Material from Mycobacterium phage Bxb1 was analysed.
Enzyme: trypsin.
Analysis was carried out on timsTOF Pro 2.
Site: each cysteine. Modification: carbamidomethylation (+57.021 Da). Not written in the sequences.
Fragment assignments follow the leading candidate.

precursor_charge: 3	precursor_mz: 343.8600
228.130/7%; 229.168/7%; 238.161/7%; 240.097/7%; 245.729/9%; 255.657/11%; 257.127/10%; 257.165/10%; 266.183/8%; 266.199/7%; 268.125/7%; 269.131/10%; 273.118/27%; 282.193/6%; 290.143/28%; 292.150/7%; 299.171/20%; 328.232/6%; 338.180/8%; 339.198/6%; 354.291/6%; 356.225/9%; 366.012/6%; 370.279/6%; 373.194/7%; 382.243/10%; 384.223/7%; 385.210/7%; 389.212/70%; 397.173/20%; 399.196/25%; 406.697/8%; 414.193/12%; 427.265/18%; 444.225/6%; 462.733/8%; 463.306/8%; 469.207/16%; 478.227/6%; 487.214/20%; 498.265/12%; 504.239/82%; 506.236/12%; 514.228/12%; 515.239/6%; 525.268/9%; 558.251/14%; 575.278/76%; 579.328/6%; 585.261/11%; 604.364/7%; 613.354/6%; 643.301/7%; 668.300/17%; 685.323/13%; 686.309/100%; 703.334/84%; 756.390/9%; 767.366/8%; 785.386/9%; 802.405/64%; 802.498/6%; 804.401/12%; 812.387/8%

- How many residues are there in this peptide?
  9 amino acid residues.

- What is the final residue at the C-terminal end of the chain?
  The residue is arginine (R).

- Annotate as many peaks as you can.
  y2+ +DR 290.143
y3+ +V 389.212
y4+ +D 504.239
y5+ +A 575.278
y6+ +Q 703.334
y7+ +V 802.405
y2-NH3+ 273.118
y4-NH3+ 487.214
y5-NH3+ 558.251
y6-H2O+ 685.323
y6-NH3+ 686.309
y7-NH3+ 785.386
precursor-NH3+++ 338.180
int VQA 299.171
int KVQ 356.225
int KVQA 427.265

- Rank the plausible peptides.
  VKVQADVDR
Estimated confidence: very high
Also possible: n/a

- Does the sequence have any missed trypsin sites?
  No cut occurred after K2, so the count is 1.

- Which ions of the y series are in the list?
  y2, y3, y4, y5, y6 and y7.